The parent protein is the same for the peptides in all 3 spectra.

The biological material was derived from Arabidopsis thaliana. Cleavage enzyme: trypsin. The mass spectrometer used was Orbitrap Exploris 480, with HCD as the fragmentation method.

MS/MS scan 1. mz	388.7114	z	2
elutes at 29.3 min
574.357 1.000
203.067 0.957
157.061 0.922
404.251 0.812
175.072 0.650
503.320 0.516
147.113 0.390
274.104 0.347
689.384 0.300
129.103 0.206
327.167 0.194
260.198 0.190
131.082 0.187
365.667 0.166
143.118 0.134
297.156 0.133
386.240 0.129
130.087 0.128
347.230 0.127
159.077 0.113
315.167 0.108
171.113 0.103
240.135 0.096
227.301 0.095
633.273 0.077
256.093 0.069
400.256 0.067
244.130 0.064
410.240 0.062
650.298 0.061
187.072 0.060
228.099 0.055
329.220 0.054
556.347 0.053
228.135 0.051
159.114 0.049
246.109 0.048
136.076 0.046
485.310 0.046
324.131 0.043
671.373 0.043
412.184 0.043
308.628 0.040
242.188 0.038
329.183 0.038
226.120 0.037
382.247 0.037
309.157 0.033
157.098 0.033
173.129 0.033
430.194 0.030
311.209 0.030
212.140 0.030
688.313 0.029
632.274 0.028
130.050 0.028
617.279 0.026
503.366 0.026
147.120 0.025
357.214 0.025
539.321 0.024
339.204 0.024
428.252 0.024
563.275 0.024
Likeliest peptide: SDAVGSIK
Confidence in the match: near certain
Annotated peaks:
574.357 1.000 y6
203.067 0.957 b2
157.061 0.922 none
404.251 0.812 y4
175.072 0.650 a2
503.320 0.516 y5
147.113 0.390 y1
274.104 0.347 b3
689.384 0.300 y7
129.103 0.206 y1-18
327.167 0.194 none
260.198 0.190 y2
131.082 0.187 none
365.667 0.166 none
143.118 0.134 internal AV-28
297.156 0.133 none
386.240 0.129 y4-18
130.087 0.128 y1-17
347.230 0.127 y3
159.077 0.113 internal DA-28
315.167 0.108 internal AVGS
171.113 0.103 internal AV
240.135 0.096 none
227.301 0.095 none
633.273 0.077 none
256.093 0.069 b3-18
400.256 0.067 none
244.130 0.064 internal VGS
410.240 0.062 none
650.298 0.061 none
187.072 0.060 internal DA
228.099 0.055 none
329.220 0.054 y3-18
556.347 0.053 y6-18
228.135 0.051 internal AVG
159.114 0.049 none
246.109 0.048 a3
136.076 0.046 none
485.310 0.046 y5-18
324.131 0.043 none
671.373 0.043 y7-18
412.184 0.043 b5-18
308.628 0.040 none
242.188 0.038 y2-18
329.183 0.038 none
226.120 0.037 internal VGS-18
382.247 0.037 none
309.157 0.033 none
157.098 0.033 internal VG
173.129 0.033 none
430.194 0.030 b5
311.209 0.030 none
212.140 0.030 none
688.313 0.029 none
632.274 0.028 none
130.050 0.028 none
617.279 0.026 none
503.366 0.026 none
147.120 0.025 none
357.214 0.025 internal VGSI
539.321 0.024 none
339.204 0.024 none
428.252 0.024 none
563.275 0.024 none

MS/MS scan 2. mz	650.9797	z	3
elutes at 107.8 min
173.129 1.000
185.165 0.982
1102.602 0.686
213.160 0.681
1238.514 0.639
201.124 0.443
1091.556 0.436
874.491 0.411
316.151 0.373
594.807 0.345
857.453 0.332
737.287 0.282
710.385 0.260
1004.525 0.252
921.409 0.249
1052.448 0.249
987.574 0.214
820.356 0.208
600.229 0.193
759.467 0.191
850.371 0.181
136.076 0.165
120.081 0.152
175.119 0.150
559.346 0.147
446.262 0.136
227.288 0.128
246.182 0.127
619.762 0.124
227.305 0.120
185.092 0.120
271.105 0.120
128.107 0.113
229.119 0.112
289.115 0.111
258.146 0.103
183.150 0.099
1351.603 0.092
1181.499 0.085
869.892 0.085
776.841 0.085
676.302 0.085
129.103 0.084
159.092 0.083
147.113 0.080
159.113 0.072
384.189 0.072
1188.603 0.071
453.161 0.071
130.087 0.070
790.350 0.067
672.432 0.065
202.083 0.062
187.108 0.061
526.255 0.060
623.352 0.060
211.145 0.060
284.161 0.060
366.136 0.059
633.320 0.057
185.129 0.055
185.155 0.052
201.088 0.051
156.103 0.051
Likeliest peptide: VIVSGGSIGEMALHFC(mmts)ER
Confidence in the match: near certain
Annotated peaks:
173.129 1.000 none
185.165 0.982 a2
1102.602 0.686 none
213.160 0.681 b2
1238.514 0.639 y10
201.124 0.443 none
1091.556 0.436 none
874.491 0.411 none
316.151 0.373 none
594.807 0.345 none
857.453 0.332 none
737.287 0.282 y5
710.385 0.260 none
1004.525 0.252 none
921.409 0.249 y7
1052.448 0.249 y8
987.574 0.214 none
820.356 0.208 y15^2
600.229 0.193 y4
759.467 0.191 none
850.371 0.181 y6
136.076 0.165 none
120.081 0.152 Imm-F
175.119 0.150 y1
559.346 0.147 none
446.262 0.136 none
227.288 0.128 none
246.182 0.127 none
619.762 0.124 y10^2
227.305 0.120 none
185.092 0.120 none
271.105 0.120 none
128.107 0.113 none
229.119 0.112 none
289.115 0.111 internal SGGS
258.146 0.103 internal GSI
183.150 0.099 none
1351.603 0.092 y11
1181.499 0.085 y9
869.892 0.085 y16^2
776.841 0.085 y14^2
676.302 0.085 y11^2
129.103 0.084 none
159.092 0.083 none
147.113 0.080 none
159.113 0.072 none
384.189 0.072 none
1188.603 0.071 none
453.161 0.071 y3
130.087 0.070 none
790.350 0.067 none
672.432 0.065 none
202.083 0.062 internal SGG
187.108 0.061 none
526.255 0.060 none
623.352 0.060 none
211.145 0.060 none
284.161 0.060 none
366.136 0.059 none
633.320 0.057 none
185.129 0.055 none
185.155 0.052 none
201.088 0.051 none
156.103 0.051 none

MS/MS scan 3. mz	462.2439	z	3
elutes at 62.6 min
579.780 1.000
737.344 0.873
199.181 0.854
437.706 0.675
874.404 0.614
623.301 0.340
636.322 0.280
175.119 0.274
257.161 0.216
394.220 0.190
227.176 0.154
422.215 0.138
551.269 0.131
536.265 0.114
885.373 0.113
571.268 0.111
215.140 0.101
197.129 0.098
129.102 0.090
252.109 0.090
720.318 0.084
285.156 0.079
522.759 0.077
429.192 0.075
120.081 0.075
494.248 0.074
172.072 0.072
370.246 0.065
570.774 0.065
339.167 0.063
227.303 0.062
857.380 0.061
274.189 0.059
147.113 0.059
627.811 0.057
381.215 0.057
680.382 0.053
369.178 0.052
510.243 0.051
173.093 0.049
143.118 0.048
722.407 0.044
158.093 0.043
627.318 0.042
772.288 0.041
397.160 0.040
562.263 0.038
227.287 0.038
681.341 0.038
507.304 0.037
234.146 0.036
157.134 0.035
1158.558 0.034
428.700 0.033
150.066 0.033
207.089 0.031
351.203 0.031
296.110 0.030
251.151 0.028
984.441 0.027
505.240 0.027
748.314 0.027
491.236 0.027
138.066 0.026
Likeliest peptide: LLGGGLHNSC(mmts)IVR
Confidence in the match: near certain
Annotated peaks:
579.780 1.000 y11^2
737.344 0.873 y6
199.181 0.854 a2
437.706 0.675 y7^2
874.404 0.614 y7
623.301 0.340 y5
636.322 0.280 y12^2
175.119 0.274 y1
257.161 0.216 y2-17
394.220 0.190 none
227.176 0.154 b2
422.215 0.138 internal GLHN
551.269 0.131 y10^2
536.265 0.114 y4
885.373 0.113 none
571.268 0.111 y11-17^2
215.140 0.101 none
197.129 0.098 none
129.102 0.090 none
252.109 0.090 internal HN
720.318 0.084 y6-17
285.156 0.079 internal LGGG
522.759 0.077 y9^2
429.192 0.075 y7-17^2
120.081 0.075 none
494.248 0.074 y8^2
172.072 0.072 internal GGG
370.246 0.065 y3-17
570.774 0.065 y11-18^2
339.167 0.063 none
227.303 0.062 none
857.380 0.061 y7-17
274.189 0.059 y2
147.113 0.059 none
627.811 0.057 y12-17^2
381.215 0.057 none
680.382 0.053 none
369.178 0.052 y6^2
510.243 0.051 none
173.093 0.049 none
143.118 0.048 none
722.407 0.044 none
158.093 0.043 y1-17
627.318 0.042 y12-18^2
772.288 0.041 none
397.160 0.040 none
562.263 0.038 none
227.287 0.038 none
681.341 0.038 none
507.304 0.037 none
234.146 0.036 none
157.134 0.035 none
1158.558 0.034 y11
428.700 0.033 y7-18^2
150.066 0.033 none
207.089 0.031 none
351.203 0.031 none
296.110 0.030 none
251.151 0.028 internal LH
984.441 0.027 none
505.240 0.027 none
748.314 0.027 none
491.236 0.027 none
138.066 0.026 none

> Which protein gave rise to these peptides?
T-complex protein 1 subunit theta (CCT8, Q94K05).

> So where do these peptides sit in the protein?
LLGGGLHNSCIVR (210-222), SDAVGSIK (228-235), VIVSGGSIGEMALHFCER (293-310).

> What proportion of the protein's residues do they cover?
Of 549 residues, they cover 39 (7%).